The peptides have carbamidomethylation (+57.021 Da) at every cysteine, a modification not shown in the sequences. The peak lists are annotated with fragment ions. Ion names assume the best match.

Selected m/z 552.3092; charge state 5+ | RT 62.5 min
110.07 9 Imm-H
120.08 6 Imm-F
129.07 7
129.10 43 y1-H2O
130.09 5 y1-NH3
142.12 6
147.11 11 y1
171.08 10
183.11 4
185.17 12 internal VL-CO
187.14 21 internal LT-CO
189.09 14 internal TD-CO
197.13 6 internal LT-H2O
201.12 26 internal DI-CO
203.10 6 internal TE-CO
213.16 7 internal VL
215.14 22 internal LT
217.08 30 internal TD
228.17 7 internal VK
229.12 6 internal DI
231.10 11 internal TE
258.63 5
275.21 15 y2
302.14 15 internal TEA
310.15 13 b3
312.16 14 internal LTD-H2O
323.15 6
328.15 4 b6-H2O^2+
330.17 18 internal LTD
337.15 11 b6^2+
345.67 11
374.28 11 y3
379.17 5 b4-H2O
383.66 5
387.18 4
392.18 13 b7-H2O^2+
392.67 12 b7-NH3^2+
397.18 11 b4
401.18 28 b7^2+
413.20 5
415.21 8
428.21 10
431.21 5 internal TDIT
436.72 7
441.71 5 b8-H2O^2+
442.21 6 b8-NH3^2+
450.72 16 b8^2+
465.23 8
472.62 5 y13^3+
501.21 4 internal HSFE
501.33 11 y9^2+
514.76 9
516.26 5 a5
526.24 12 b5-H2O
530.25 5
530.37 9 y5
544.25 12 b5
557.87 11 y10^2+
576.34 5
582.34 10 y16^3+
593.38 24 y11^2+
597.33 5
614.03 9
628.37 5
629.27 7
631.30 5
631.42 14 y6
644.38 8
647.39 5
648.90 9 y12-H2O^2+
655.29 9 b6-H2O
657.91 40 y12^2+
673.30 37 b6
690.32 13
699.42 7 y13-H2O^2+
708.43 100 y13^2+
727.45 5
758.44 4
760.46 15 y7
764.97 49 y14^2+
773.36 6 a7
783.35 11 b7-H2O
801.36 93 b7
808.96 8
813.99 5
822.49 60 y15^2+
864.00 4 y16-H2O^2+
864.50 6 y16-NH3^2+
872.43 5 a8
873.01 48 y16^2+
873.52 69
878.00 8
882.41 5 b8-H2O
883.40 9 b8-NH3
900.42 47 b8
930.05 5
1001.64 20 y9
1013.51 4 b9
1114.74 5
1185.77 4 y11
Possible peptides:
1. TAHSFEQVLTDITEAIKLETGVVKK [0.99]
PTMs: none
Molecular formula: C123H205N31O40
Theoretical neutral mass: 2756.4960 Da
Explained intensity: 80%
Backbone bonds with an ion: 20 of 24
Taxon: Homo sapiens
Neutral mass: 2756.510 Da

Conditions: The sample derives from Homo sapiens. Protease used: trypsin. These are HCD spectra.